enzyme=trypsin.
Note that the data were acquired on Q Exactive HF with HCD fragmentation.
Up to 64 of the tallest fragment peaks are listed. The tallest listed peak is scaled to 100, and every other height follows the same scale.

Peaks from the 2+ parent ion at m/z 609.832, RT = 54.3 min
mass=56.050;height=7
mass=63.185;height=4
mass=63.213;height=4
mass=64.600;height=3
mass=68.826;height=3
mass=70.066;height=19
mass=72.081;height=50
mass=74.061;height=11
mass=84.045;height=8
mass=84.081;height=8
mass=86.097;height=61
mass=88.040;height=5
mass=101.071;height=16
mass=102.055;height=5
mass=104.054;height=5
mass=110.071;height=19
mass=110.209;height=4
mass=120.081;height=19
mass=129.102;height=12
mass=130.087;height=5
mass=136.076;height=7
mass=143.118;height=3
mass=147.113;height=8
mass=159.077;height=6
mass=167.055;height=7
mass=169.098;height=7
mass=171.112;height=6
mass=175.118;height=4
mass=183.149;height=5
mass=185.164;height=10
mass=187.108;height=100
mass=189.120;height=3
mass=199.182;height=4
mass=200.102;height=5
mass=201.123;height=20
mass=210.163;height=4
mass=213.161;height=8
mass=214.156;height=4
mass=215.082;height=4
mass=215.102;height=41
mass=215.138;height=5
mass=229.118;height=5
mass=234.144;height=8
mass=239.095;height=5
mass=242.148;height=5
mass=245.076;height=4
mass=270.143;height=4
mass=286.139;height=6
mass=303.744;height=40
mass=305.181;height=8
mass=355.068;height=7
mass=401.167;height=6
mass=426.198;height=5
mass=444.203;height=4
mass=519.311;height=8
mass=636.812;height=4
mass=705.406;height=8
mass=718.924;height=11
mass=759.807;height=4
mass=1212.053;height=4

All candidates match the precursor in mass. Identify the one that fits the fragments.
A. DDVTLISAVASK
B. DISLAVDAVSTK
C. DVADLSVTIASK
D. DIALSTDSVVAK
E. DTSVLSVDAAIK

Which one? C, DVADLSVTIASK. Matched ions (b and y): 3 for A, 2 for B, 8 for C, 2 for D and 1 for E.

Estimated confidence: 99%
Peak annotations: imm(V) = 72.081, imm(T) = 74.061, imm(K-NH3) = 84.081, imm(L/I) = 86.097, a1 = 88.040, y1-H2O = 129.102, y1-NH3 = 130.087, internal VA-CO = 143.118, y1 = 147.113, internal AS = 159.077, internal VA = 171.112, a2 = 187.108, internal LS = 201.123, b2 = 215.102, internal TI = 215.138, internal DL = 229.118, y2 = 234.144, b3 = 286.139, y3 = 305.181, b4 = 401.167, y5 = 519.311, y7 = 705.406